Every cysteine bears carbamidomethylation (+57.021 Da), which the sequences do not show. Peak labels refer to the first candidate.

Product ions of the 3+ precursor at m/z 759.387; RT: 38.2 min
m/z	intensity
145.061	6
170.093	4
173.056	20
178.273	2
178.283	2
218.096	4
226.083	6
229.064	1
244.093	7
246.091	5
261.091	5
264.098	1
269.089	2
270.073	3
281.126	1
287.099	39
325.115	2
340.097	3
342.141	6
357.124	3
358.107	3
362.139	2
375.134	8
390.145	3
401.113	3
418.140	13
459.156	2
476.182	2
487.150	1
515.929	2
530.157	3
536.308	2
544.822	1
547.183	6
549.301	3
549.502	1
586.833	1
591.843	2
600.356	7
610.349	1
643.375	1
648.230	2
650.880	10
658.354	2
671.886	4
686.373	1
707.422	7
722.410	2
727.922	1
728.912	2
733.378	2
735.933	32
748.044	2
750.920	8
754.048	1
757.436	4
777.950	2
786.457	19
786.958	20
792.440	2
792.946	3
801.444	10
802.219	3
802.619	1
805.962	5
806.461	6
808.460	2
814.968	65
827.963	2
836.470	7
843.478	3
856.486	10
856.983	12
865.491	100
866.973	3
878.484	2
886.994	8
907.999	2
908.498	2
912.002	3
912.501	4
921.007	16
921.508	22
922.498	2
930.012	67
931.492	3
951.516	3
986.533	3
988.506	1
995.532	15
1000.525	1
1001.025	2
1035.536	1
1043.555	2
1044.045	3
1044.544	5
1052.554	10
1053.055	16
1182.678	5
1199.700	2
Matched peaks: y10+ 1199.700, y10++ 600.356, y11++ +T 650.880, y12++ +L 707.422, y13++ +G 735.933, y14++ +T 786.457, y15++ +G 814.968, y16++ +T 865.491, y17++ +E 930.012, y18++ +M 995.532, y19++ +N 1052.554, b1+ +(+43.01)-E 173.056, b2+ +N 287.099, b3+ +M 418.140, b4+ +E 547.183, b5+ +T 648.230, y10-NH3+ 1182.678, y10-NH3++ 591.843, y14-NH3++ 777.950, y15-H2O++ 805.962, y15-NH3++ 806.461, y16-H2O++ 856.486, y16-NH3++ 856.983, y17-H2O++ 921.007, y17-NH3++ 921.508, y18-H2O++ 986.533, y19-H2O++ 1043.555, y19-NH3++ 1044.045, b2-H2O+ 269.089, b2-NH3+ 270.073, b3-NH3+ 401.113, b4-NH3+ 530.157, a1+ 145.061, a3+ 390.145, NM-CO internal 218.096, NM internal 246.091, ME internal 261.091, NME-H2O internal 357.124, MET internal 362.139, NME internal 375.134, NMET internal 476.182, y14++ M+1 786.958, y19-NH3++ M+1 1044.544, y19++ M+1 1053.055
Candidate: (+43.01)-ENMETGTGLTPVMTQALRRK
Conf.: 90%
Molecular formula: C93H162N30O32S2 | Source protein: Proline-rich protein 11 (PRR11, Q96HE9) | Position in protein: 317-336 | Order not shown by the fragments: P11-K20

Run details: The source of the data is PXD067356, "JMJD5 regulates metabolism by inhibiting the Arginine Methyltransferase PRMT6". The study's record names Homo sapiens and Mus musculus. The sample: genotype: JMJD5 wild type. Peptides were produced with trypsin as the protease. The fragmentation method was HCD, and the measurements were made on Orbitrap Fusion Lumos.